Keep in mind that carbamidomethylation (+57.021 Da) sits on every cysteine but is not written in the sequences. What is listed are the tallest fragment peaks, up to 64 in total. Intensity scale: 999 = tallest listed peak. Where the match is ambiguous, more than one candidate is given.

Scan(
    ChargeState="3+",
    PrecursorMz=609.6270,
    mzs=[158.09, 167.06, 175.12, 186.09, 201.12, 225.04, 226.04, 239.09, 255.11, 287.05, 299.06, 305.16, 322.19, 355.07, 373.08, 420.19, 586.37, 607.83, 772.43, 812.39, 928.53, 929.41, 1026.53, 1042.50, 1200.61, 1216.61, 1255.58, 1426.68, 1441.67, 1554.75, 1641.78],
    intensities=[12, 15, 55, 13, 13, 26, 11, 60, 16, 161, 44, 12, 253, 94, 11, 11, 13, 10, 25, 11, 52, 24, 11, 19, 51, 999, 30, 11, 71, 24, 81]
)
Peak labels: 1255.58 y11 | 1441.67 y13 | 1554.75 y14 | 1641.78 y15 | 186.09 b2 | 812.39 y15-H2O++ | 255.11 b3-H2O | 158.09 a2
Candidate peptides:
1) GQSISVTSIRPCAAETQ with a sodium ion in place of a proton (+21.982 Da); the site is not settled [40%]
Observed mass: 1825.859 Da

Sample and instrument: The sample originates from Homo sapiens. FFPE kidney sections on PEN slides, deparaffinized; glomeruli laser-microdissected; proteins extracted by heating at 98°C in Tris/zwittergent, reduced with TCEP, alkylated with iodoacetamide, digested with trypsin/LysC; label-free LC-MS/MS on Q Exactive. Protease used: trypsin. MS used: Q Exactive.